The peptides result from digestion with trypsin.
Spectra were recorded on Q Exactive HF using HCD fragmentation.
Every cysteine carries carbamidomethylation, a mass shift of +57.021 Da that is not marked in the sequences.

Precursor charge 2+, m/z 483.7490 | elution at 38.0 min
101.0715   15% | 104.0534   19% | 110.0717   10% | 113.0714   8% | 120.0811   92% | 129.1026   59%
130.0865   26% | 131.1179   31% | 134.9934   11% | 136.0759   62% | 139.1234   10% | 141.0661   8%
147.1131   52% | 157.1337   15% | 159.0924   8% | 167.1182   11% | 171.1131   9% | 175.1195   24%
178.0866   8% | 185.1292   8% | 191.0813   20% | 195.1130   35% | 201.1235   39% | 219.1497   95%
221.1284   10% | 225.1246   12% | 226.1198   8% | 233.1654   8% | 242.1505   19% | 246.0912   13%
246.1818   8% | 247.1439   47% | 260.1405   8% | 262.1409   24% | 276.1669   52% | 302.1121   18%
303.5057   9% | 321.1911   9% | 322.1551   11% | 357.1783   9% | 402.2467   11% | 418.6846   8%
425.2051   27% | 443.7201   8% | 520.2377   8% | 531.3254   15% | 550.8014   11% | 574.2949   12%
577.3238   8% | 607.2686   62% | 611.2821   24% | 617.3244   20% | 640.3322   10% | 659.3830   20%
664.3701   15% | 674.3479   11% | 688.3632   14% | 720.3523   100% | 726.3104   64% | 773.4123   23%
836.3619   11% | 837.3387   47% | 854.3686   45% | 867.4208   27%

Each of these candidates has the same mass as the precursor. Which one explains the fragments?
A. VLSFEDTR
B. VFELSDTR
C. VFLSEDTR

C.

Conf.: 99%
Peaks accounted for: F immonium = 120.0811 | y1 = 175.1195 | a2 = 219.1497 | b2 = 247.1439 | y2 = 276.1669 | y7-H2O++ = 425.2051 | y4 = 520.2377 | y5 = 607.2686 | y6 = 720.3523 | y7 = 867.4208